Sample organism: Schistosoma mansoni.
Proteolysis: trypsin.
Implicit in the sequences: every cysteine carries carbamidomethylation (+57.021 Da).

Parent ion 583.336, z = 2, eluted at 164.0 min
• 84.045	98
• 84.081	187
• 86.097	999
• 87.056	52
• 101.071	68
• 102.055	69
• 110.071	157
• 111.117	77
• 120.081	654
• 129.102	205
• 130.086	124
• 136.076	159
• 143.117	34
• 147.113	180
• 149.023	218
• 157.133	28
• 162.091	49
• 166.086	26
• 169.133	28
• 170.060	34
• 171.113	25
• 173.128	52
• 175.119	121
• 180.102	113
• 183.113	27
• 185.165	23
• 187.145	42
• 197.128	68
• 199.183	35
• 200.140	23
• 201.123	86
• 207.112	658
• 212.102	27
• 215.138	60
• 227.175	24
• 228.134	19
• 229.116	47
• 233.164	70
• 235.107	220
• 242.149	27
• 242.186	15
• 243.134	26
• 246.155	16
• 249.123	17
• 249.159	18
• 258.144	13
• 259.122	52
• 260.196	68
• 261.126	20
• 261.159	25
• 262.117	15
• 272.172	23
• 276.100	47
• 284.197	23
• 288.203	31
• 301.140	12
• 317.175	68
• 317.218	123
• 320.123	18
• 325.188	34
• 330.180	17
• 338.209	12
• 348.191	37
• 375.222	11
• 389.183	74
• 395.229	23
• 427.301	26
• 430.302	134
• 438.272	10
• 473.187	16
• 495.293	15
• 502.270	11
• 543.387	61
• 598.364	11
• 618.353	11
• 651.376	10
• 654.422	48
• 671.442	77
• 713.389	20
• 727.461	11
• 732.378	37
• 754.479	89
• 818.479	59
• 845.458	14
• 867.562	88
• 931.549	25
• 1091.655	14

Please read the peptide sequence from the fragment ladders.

Converting the precursor at m/z 583.336 (2+) to neutral mass gives 1164.657 Da.

The y-ion series, read from the C-terminus, with a start of 19.018 (water plus a proton):
y1 147.113: +128.095 = K
y2 260.196: +113.083 = L/I
y3 317.218: +57.022 = G
y4 430.302: +113.084 = L/I
y5 543.387: +113.085 = L/I
y6 671.442: +128.055 = Q
y7 818.479: +147.037 = M(+15.99)
Last y ion to MH+: 347.19 = unidentified residues

b ladder, starting at 1.007 for a proton, read from the N-terminus:
b2 235.107: +234.100 = a gap consistent with A + Y, or F + S, or H + P
b3 348.191: +113.084 = L/I

These singly charged ions give only part of the sequence: [gap 234.100]LM[+15.9949]QLLGLK. Each L may be isoleucine.

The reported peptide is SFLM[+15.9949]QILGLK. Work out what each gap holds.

234.100 Da is SF, whose residues add up to 234.100.
Whole peptide: calculated 1164.658 Da, measured 1164.657.

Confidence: 0.99
Fragment matches:
m/z 86.097: immonium L/I
m/z 207.112: a2
m/z 120.081: immonium F
m/z 235.107: b2
m/z 129.102: y1-H2O
m/z 84.081: immonium K-NH3
m/z 147.113: y1
m/z 430.302: y4
m/z 130.086: y1-NH3
m/z 317.218: y3
m/z 84.045: immonium Q-NH3
m/z 754.479: y7-CH4SO
m/z 867.562: y8-CH4SO
m/z 671.442: y6
m/z 389.183: internal-LM[+15.9949]Q
m/z 233.164: internal-FL-CO
m/z 260.196: y2
m/z 101.071: immonium Q
m/z 543.387: y5
m/z 818.479: y7
m/z 654.422: y6-NH3
m/z 276.100: internal-M[+15.9949]Q
m/z 348.191: b3
m/z 143.117: internal-LG-CO
m/z 242.149: internal-QI
m/z 171.113: internal-LG
m/z 261.159: internal-FL
m/z 227.175: internal-IL
m/z 284.197: internal-ILG
m/z 261.126: internal-LM[+15.9949]
m/z 330.180: b3-H2O
m/z 242.186: y2-H2O
m/z 502.270: internal-LM[+15.9949]QI